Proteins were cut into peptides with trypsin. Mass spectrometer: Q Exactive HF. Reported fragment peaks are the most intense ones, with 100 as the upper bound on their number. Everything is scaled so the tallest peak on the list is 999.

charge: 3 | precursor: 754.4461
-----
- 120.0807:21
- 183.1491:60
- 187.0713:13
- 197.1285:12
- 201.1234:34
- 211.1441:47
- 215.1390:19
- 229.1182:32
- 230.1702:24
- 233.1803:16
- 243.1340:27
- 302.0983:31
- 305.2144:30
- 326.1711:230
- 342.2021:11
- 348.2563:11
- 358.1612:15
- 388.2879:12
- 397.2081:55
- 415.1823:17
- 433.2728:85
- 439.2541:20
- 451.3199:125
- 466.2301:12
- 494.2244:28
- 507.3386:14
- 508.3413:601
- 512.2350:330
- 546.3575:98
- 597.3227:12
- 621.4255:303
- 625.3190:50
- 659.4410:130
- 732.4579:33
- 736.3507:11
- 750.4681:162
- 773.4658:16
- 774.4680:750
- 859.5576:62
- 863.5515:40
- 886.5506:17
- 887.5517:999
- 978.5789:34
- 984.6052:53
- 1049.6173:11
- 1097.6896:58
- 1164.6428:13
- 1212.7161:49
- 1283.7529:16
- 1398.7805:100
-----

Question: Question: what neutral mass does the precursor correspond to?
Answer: 2260.316 Da, i.e. (m/z − 1.00728) × 3.

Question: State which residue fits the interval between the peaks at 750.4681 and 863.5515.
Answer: Observed difference: 113.0834. Matching residue: leucine or isoleucine (L/I). Residue mass: 113.0841.

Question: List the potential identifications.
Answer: [+304.2071]-QLLDLPLDADLEIGK[+304.2071]
Match confidence: 99%

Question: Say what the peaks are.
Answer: 183.1491 is int(LP-CO), 187.0713 is int(DA), 201.1234 is int(LD-CO), 211.1441 is int(LP), 215.1390 is int(LE-CO), 229.1182 is int(LD), 243.1340 is int(LE), 302.0983 is int(DAD), 305.2144 is whole tag, 326.1711 is int(DLP), 342.2021 is int(LLD), 358.1612 is int(DLE), 397.2081 is int(PLDA), 415.1823 is int(LDAD), 433.2728 is b1, 439.2541 is int(LDLP), 451.3199 is y1, 508.3413 is y2, 512.2350 is int(PLDAD), 546.3575 is b2, 621.4255 is y3, 625.3190 is int(PLDADL), 659.4410 is b3, 732.4579 is y4-H2O, 750.4681 is y4, 774.4680 is b4, 859.5576 is a5, 863.5515 is y5, 887.5517 is b5, 978.5789 is y6, 984.6052 is b6, 1049.6173 is y7, 1097.6896 is b7, 1164.6428 is y8, 1212.7161 is b8, 1283.7529 is b9, 1398.7805 is b10

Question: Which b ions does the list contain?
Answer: b1, b2, b3, b4, b5, b6, b7, b8, b9 and b10.

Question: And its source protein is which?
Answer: Centromere/kinetochore protein zw10 homolog (Zw10, Q4V8C2), residues 305 to 319.